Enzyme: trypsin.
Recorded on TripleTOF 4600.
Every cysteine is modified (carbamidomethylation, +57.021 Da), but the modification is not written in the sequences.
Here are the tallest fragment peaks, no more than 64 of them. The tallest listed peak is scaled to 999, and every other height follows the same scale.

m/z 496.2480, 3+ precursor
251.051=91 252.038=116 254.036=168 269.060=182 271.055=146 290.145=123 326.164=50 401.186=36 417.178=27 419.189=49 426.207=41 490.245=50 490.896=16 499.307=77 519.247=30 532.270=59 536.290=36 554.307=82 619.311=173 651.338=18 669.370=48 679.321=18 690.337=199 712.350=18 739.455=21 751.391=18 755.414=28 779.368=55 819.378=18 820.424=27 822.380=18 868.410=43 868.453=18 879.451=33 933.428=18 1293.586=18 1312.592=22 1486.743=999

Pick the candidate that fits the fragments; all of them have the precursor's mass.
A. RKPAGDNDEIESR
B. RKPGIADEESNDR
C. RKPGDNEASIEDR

Selected: C, RKPGDNEASIEDR. b and y ions with a match: 1 for A, 2 for B and 10 for C.

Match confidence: 0.99
Explained peaks: 290.145 y2, 326.164 b6-NH3++, 401.186 y7-H2O++, 419.189 y3, 426.207 b8-NH3++, 490.245 parent-H2O+++, 532.270 y4, 536.290 b5-H2O, 554.307 b5, 619.311 y5, 690.337 y6, 779.368 b7-H2O, 819.378 y7, 868.410 b8, 933.428 y8, 1312.592 b12